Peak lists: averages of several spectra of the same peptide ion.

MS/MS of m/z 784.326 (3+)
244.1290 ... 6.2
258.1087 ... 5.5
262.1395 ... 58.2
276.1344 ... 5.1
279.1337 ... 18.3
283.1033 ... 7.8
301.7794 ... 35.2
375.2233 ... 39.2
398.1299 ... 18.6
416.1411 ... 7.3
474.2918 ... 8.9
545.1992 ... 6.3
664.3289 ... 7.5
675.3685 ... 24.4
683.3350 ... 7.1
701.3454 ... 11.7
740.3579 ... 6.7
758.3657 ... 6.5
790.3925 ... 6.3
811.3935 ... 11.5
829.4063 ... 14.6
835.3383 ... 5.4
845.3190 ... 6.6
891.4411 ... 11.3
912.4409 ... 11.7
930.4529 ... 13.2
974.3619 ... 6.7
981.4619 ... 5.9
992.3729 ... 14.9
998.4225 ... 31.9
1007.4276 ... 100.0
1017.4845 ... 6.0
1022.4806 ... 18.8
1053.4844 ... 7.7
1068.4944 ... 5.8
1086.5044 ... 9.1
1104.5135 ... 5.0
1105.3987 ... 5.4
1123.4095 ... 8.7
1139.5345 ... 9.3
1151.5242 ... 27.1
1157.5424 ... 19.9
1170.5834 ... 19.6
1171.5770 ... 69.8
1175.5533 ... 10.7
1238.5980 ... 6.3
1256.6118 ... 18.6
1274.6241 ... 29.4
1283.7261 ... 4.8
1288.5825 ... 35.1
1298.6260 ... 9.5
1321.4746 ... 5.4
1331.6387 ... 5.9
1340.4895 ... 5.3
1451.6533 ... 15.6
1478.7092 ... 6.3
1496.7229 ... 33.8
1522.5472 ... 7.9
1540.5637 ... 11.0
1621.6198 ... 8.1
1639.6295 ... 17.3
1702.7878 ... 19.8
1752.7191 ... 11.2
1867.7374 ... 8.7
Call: T(+79.97)REGNDFYHEMTDSNVIDK
Match confidence: 0.70
Other possibilities: TREGNDFY(+79.97)HEMTDSNVIDK (0.25)
Same sequence; the site is what is uncertain.
Protein's organism: Escherichia coli
Ion assignments (top candidate): 244.1290: y2-H2O+ | 262.1395: y2+ | 375.2233: y3+ | 416.1411: int(EGND) | 474.2918: y4+ | 675.3685: y6+ | 790.3925: y7+ | 891.4411: y8+ | 998.4225: y17-H2O++ | 1007.4276: y17++ | 1022.4806: y9+ | 1151.5242: y10+ | 1288.5825: y11+ | 1451.6533: y12+

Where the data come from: The sample was taken from Escherichia coli. Precursors were fragmented using HCD.